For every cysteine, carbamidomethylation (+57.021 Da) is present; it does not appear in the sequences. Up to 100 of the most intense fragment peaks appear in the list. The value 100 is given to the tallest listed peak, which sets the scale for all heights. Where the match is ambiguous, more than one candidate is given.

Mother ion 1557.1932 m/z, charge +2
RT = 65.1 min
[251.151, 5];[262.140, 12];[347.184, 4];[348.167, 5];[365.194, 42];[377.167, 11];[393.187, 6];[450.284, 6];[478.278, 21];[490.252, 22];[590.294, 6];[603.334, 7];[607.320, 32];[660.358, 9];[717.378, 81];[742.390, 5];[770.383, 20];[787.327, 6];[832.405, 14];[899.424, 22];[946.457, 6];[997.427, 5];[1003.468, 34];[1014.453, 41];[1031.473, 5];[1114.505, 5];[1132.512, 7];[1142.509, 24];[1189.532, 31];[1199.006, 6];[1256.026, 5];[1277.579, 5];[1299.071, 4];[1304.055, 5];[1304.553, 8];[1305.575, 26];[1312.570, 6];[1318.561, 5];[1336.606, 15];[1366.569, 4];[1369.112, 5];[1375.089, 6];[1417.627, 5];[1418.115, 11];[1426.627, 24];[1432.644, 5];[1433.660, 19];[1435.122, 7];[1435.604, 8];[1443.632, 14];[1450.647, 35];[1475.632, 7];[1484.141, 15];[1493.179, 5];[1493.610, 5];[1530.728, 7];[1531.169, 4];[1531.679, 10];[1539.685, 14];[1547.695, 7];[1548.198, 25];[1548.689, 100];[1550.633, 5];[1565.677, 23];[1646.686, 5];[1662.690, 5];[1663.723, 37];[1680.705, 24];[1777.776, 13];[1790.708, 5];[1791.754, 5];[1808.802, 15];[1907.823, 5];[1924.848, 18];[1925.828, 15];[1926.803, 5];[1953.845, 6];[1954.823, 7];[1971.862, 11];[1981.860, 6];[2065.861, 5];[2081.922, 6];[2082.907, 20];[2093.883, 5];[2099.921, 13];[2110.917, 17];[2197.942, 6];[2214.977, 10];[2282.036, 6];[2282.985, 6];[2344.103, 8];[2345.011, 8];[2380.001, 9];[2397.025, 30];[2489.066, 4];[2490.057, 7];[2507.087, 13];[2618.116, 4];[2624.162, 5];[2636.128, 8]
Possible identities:
1) INHLEYEDQYKDDNFGEGNDGGILDDK, probability 99%
Elemental formula: C133H193N35O52 | Calculated mass: 3112.3534 Da | Share of listed intensity explained: 90% | Observed mass: 3112.372 Da | Residues whose order the peaks leave open: I1-N2
Assigned peaks: 251.15 [internal HL], 262.14 [y2+], 347.18 [b3-H2O+], 348.17 [b3-NH3+], 365.19 [b3+], 377.17 [y3+], 450.28 [a4+], 478.28 [b4+], 490.25 [y4+], 590.29 [b5-NH3+], 603.33 [y5+], 607.32 [b5+], 660.36 [y6+], 717.38 [y7+], 742.39 [a6+], 770.38 [b6+], 832.41 [y8+], 899.42 [b7+], 946.46 [y9+], 997.43 [b8-NH3+], 1003.47 [y10+], 1014.45 [b8+], 1114.51 [y11-H2O+], 1132.51 [y11+], 1142.51 [b9+], 1189.53 [y12+], 1199.01 [b20++], 1256.03 [b22++], 1277.58 [a10+], 1304.06 [b23-NH3++], 1304.55 [b23-NH3++ iso1], 1305.58 [b10+], 1312.57 [b23++], 1318.56 [y23++], 1336.61 [y13+], 1366.57 [y24-NH3++], 1369.11 [b24++], 1375.09 [y24++], 1417.63 [b25-H2O++], 1418.12 [b25-NH3++], 1426.63 [b25++], 1432.64 [y14-H2O+], 1433.66 [b11+], 1435.12 [y25-NH3++], 1443.63 [y25++], 1450.65 [y14+], 1475.63 [b26-NH3++], 1484.14 [b26++], 1531.68 [b12-NH3+], 1548.20 [prec-H2O++], 1548.69 [b12+], 1565.68 [y15+], 1646.69 [b13-NH3+], 1662.69 [y16-H2O+], 1663.72 [b13+], 1680.71 [y16+], 1777.78 [b14+], 1791.75 [y17-NH3+], 1808.80 [y17+], 1907.82 [b15-NH3+], 1924.85 [b15+], 1953.85 [y18-H2O+], 1954.82 [y18-NH3+], 1971.86 [y18+], 1981.86 [b16+], 2081.92 [y19-H2O+], 2082.91 [y19-NH3+], 2093.88 [b17-NH3+], 2099.92 [y19+], 2110.92 [b17+], 2197.94 [y20-NH3+], 2214.98 [y20+], 2380.00 [b20-NH3+], 2397.03 [b20+], 2489.07 [y22-H2O+], 2490.06 [y22-NH3+], 2507.09 [y22+], 2618.12 [y23-H2O+], 2624.16 [b23+], 2636.13 [y23+]

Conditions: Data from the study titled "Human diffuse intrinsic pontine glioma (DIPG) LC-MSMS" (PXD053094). The biological material was derived from Homo sapiens. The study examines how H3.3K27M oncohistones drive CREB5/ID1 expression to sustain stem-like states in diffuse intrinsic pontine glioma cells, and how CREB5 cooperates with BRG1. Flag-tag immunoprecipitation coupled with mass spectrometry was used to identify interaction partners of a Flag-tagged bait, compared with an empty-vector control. Conditions of this sample: material: anti-Flag immunoprecipitate from whole-cell lysate; extract: Flag affinity pull-down, SDS-PAGE gel bands. Proteolysis: trypsin. The instrument in this experiment was Q Exactive HF; ions were fragmented by HCD.